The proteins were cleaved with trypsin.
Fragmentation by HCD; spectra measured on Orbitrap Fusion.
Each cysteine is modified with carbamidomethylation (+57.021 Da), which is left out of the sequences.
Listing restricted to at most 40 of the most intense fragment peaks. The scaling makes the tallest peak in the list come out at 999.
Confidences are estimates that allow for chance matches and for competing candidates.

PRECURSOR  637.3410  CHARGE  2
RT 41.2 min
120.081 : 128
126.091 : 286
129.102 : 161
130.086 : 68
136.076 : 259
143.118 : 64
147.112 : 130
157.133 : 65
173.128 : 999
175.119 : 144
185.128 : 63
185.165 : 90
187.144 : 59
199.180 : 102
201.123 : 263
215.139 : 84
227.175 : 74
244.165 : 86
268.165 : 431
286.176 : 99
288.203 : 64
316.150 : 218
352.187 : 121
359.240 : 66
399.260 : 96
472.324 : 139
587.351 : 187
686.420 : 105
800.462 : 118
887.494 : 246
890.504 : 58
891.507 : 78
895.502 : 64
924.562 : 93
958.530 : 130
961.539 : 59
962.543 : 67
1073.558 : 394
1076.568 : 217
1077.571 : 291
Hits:
  SIDASNVDLAIR (99%)
Monoisotopic mass: 1272.6674 Da
Mass error: +0.1 ppm
Bonds covered: 10 of 11
Identified fragments: 157.133 internal LA-CO; 173.128 a2; 175.119 y1; 185.128 internal LA; 201.123 b2; 288.203 y2; 316.150 b3; 359.240 y3; 472.324 y4; 587.351 y5; 686.420 y6; 800.462 y7; 887.494 y8; 958.530 y9; 1073.558 y10